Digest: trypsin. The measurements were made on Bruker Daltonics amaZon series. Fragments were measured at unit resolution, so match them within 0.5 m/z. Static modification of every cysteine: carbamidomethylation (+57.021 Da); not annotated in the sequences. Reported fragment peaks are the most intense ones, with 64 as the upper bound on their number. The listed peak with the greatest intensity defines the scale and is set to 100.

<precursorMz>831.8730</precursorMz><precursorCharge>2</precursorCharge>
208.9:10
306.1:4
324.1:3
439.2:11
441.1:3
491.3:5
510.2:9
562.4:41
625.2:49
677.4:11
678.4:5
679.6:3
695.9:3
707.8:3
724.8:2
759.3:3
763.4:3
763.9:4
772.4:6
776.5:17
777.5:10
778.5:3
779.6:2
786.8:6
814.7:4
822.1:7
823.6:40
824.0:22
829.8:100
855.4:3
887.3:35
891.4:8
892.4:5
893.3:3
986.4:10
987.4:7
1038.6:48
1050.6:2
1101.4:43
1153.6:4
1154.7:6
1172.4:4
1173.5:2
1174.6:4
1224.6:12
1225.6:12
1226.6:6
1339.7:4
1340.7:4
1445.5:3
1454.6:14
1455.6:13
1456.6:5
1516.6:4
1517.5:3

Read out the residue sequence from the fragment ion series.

Precursor: m/z 831.8730; charge: 2+; neutral mass: 1661.731 Da.

Reading from the C-terminal end, the y series starts at water plus a proton (19.018):
y ion 491.3: +472.3 = a gap, left open
y ion 562.4: +71.1 = A
y ion 677.4: +115.0 = D
y ion 776.5: +99.1 = V
y ion 891.4: +114.9 = D
y ion 1038.6: +147.2 = F
y ion 1153.6: +115.0 = D
y ion 1224.6: +71.0 = A
y ion 1339.7: +115.1 = D
y ion 1454.6: +114.9 = D
MH+ minus the last y ion: 208.1 = a gap, perhaps A + H

b series from the N-terminal end, starting value H+ (1.007):
b ion 324.1: +323.1 = a gap, perhaps C(+57.02) + Y, or H + W
b ion 439.2: +115.1 = D
b ion 510.2: +71.0 = A
b ion 625.2: +115.0 = D
b ion 772.4: +147.2 = F
b ion 887.3: +114.9 = D
b ion 986.4: +99.1 = V
b ion 1101.4: +115.0 = D
b ion 1172.4: +71.0 = A
b ion 1445.5: +273.1 = a gap, perhaps C(+57.02) + L/I, or S + W
b ion 1516.6: +71.1 = A
Step from the final b ion to the whole peptide (MH+ - H2O): 128.1 = K/Q

Putting the steps together: (208.1 Da)DDADFDVDA(273.1 Da)A(K/Q). This is not a full sequence.

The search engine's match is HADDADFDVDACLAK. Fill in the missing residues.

HA accounts for the 208.1 gap (calc. 208.096).
C[Carbamidomethyl]L accounts for the 273.1 gap (calc. 273.115).
Calculated mass 1661.699 Da; observed 1661.731 Da.

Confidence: high
Fragment annotation: 625.2 [b6] | 1038.6 [y9] | 1101.4 [b10] | 562.4 [y5] | 887.3 [b8] | 776.5 [y7] | 1454.6 [y13] | 1455.6 [y13+i] | 1224.6 [y11] | 677.4 [y6] | 439.2 [b4] | 777.5 [y7+i] | 986.4 [b9] | 510.2 [b5] | 891.4 [y8] | 987.4 [b9+i] | 772.4 [b7] | 892.4 [y8+i] | 491.3 [y4] | 678.4 [y6+i] | 306.1 [b3-H2O] | 1516.6 [b14] | 1153.6 [y10] | 1172.4 [b11] | 1339.7 [y12] | 763.4 [y14²⁺] | 1445.5 [b13] | 1517.5 [b14+i] | 324.1 [b3] | 1173.5 [b11+i]